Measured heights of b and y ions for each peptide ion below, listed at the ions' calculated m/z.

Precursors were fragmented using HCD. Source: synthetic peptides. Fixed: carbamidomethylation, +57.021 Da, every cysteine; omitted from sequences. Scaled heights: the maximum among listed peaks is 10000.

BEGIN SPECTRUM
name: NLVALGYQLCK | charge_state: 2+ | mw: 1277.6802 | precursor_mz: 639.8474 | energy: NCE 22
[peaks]
  952.492,10000 <y(8)>
  768.371,6533 <y(6)>
  1051.560,6104 <y(9)>
  327.203,5508 <b(3)>
  228.134,4993 <b(2)>
  881.455,3513 <y(7)>
  398.240,2905 <b(4)>
  511.324,1459 <b(5)>
  526.284,1168 <y(9) 2+>
  711.349,1114 <y(5)>
  307.143,768 <y(2)>
  420.228,627 <y(3)>
  548.286,592 <y(4)>
  147.113,539 <y(1)>
  568.345,347 <b(6)>
  1132.582,331 <b(10)>
  972.551,320 <b(9)>
  859.467,258 <b(8)>
  731.409,234 <b(7)>
  582.826,216 <y(10) 2+>
  441.231,207 <y(7) 2+>
  476.750,114 <y(8) 2+>
END SPECTRUM

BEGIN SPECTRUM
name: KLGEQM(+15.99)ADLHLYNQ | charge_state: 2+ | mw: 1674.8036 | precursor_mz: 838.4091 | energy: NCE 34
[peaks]
  570.279,10000 <b(10) 2+>
  1002.492,6446 <b(9)>
  147.076,4726 <y(1)>
  261.119,3858 <y(2)>
  889.408,3244 <b(8)>
  626.821,2516 <b(11) 2+>
  674.326,1961 <y(5)>
  1139.551,1260 <b(10)>
  242.186,1217 <b(2)>
  424.183,1216 <y(3)>
  774.381,1090 <b(7)>
  787.410,879 <y(6)>
  708.353,876 <b(12) 2+>
  765.375,823 <b(13) 2+>
  299.208,631 <b(3)>
  537.267,601 <y(4)>
  973.474,555 <y(8)>
  428.250,555 <b(4)>
  902.437,432 <y(7)>
  445.208,422 <b(8) 2+>
  1252.635,369 <b(11)>
  703.344,366 <b(6)>
END SPECTRUM

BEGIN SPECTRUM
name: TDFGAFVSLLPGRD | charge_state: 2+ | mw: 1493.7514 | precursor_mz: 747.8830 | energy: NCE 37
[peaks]
  444.220,10000 <y(4)>
  757.420,7725 <y(7)>
  856.489,4397 <y(8)>
  1003.557,3977 <y(9)>
  557.304,3167 <y(5)>
  217.082,2832 <b(2)>
  1131.616,1924 <y(11)>
  670.388,1794 <y(6)>
  492.209,1489 <b(5)>
  1074.594,1000 <y(10)>
  421.172,776 <b(4)>
  364.150,633 <b(3)>
  1278.684,509 <y(12)>
  639.277,459 <b(6)>
  347.167,421 <y(3)>
  290.146,250 <y(2)>
  738.346,96 <b(7)>
  1393.711,34 <y(13)>
END SPECTRUM

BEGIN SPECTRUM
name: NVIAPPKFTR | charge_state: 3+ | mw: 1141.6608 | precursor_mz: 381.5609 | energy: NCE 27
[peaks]
  373.221,10000 <y(6) 2+>
  408.740,2893 <y(7) 2+>
  648.383,2028 <y(5)>
  745.436,1283 <y(6)>
  465.282,1006 <y(8) 2+>
  324.695,947 <y(5) 2+>
  423.235,790 <y(3)>
  214.119,587 <b(2)>
  551.330,285 <y(4)>
  816.473,218 <y(7)>
  276.167,199 <y(2)>
  276.169,199 <y(4) 2+>
  514.816,155 <y(9) 2+>
  175.119,121 <y(1)>
  327.203,63 <b(3)>
  212.121,46 <y(3) 2+>
  398.240,19 <b(4)>
  484.782,14 <b(9) 2+>
END SPECTRUM

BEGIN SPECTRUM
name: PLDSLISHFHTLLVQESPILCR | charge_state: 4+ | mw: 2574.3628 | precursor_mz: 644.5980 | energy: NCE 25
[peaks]
  658.370,10000 <y(5)>
  329.689,5635 <y(5) 2+>
  737.906,5107 <b(13) 2+>
  787.440,3757 <b(14) 2+>
  567.982,3682 <b(15) 3+>
  610.996,3486 <b(16) 3+>
  745.403,2761 <y(6)>
  851.470,2299 <b(15) 2+>
  915.991,2164 <b(16) 2+>
  874.445,2069 <y(7)>
  681.364,1769 <b(12) 2+>
  640.007,1687 <b(17) 3+>
  373.205,1613 <y(6) 2+>
  448.234,1573 <y(3)>
  492.273,1499 <b(13) 3+>
  525.296,1143 <b(14) 3+>
  959.507,1143 <b(17) 2+>
  672.358,985 <b(18) 3+>
  561.318,892 <y(4)>
  624.822,695 <b(11) 2+>
  1002.504,503 <y(8)>
  335.150,485 <y(2)>
  211.144,461 <b(2)>
  501.755,409 <y(8) 2+>
  526.287,352 <b(5)>
  783.427,271 <y(13) 2+>
  454.579,251 <b(12) 3+>
  551.290,247 <y(9) 2+>
  326.171,241 <b(3)>
  175.119,164 <y(1)>
  574.298,159 <b(10) 2+>
  617.330,117 <y(15) 3+>
END SPECTRUM

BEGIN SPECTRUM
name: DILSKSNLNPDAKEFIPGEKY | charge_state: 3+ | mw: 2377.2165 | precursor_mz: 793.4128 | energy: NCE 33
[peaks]
  593.293,10000 <y(5)>
  229.118,8281 <b(2)>
  310.176,5015 <y(2)>
  342.202,2223 <b(3)>
  644.361,1053 <b(6)>
  429.234,896 <b(4)>
  496.240,801 <y(4)>
  706.377,795 <y(6)>
  758.404,760 <b(7)>
  871.488,658 <b(8)>
  985.531,633 <b(9)>
  982.488,632 <y(8)>
  182.081,599 <y(1)>
  297.150,594 <y(5) 2+>
  697.354,558 <y(12) 2+>
  591.314,523 <y(10) 2+>
  853.445,518 <y(7)>
  1019.018,477 <y(18) 2+>
  439.219,445 <y(3)>
  763.396,406 <b(14) 2+>
  754.375,285 <y(13) 2+>
  911.455,254 <y(16) 2+>
  1075.560,243 <y(19) 2+>
  555.795,237 <y(9) 2+>
  836.931,226 <b(15) 2+>
  975.502,205 <y(17) 2+>
  970.510,194 <b(18) 2+>
  1110.583,185 <y(9)>
  893.473,179 <b(16) 2+>
  599.309,166 <b(11) 2+>
  1181.620,104 <y(10)>
  493.269,79 <b(9) 2+>
  379.706,69 <b(7) 2+>
  634.828,67 <b(12) 2+>
  867.938,62 <y(15) 2+>
  1035.031,55 <b(19) 2+>
  648.827,47 <y(11) 2+>
  1197.611,47 <b(11)>
  810.917,43 <y(14) 2+>
END SPECTRUM

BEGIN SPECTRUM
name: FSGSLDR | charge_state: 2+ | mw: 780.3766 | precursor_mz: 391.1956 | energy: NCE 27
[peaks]
  547.283,10000 <y(5)>
  634.315,9727 <y(6)>
  235.108,1731 <b(2)>
  175.119,1659 <y(1)>
  490.262,1003 <y(4)>
  403.230,612 <y(3)>
  290.146,378 <y(2)>
  317.661,81 <y(6) 2+>
  245.635,57 <y(4) 2+>
  379.161,39 <b(4)>
  292.129,37 <b(3)>
  274.145,21 <y(5) 2+>
END SPECTRUM

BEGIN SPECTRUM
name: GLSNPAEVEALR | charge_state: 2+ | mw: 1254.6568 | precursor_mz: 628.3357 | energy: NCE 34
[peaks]
  884.484,10000 <y(8)>
  442.745,2096 <y(8) 2+>
  171.113,1947 <b(2)>
  716.394,1844 <y(6)>
  787.431,1759 <y(7)>
  587.351,1525 <y(5)>
  175.119,1348 <y(1)>
  488.283,858 <y(4)>
  1085.559,767 <y(10)>
  359.240,634 <y(3)>
  258.145,580 <b(3)>
  998.527,563 <y(9)>
  288.203,221 <y(2)>
  372.188,189 <b(4)>
  499.767,62 <y(9) 2+>
  1081.552,54 <b(11)>
END SPECTRUM

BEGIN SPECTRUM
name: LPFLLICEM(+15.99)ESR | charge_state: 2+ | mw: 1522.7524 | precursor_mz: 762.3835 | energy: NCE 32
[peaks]
  358.213,10000 <b(3)>
  471.297,5137 <b(4)>
  211.144,3960 <b(2)>
  940.386,3403 <y(7)>
  827.302,3381 <y(6)>
  1053.470,2261 <y(8)>
  262.151,1912 <y(2)>
  175.119,1772 <y(1)>
  584.381,1443 <b(5)>
  1166.554,1122 <y(9)>
  667.272,627 <y(5)>
  1313.623,432 <y(10)>
  391.194,344 <y(3)>
END SPECTRUM

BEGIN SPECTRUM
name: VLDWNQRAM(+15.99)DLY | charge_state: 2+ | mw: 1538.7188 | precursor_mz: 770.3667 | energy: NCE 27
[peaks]
  623.288,10000 <b(10) 2+>
  1327.574,7686 <y(10)>
  213.160,5239 <b(2)>
  1026.467,4819 <y(8)>
  328.187,4304 <b(3)>
  1245.568,3250 <b(10)>
  1212.547,2710 <y(9)>
  679.830,2032 <b(11) 2+>
  784.366,1729 <y(6)>
  1130.541,1722 <b(9)>
  983.506,1501 <b(8)>
  182.081,1447 <y(1)>
  295.165,1384 <y(2)>
  565.774,923 <b(9) 2+>
  606.777,817 <y(9) 2+>
  1358.652,756 <b(11)>
  514.266,706 <b(4)>
  628.309,609 <b(5)>
  720.832,587 <y(11) 2+>
  1440.658,456 <y(11)>
  756.367,448 <b(6)>
  664.290,352 <y(10) 2+>
  492.257,313 <b(8) 2+>
  410.192,297 <y(3)>
END SPECTRUM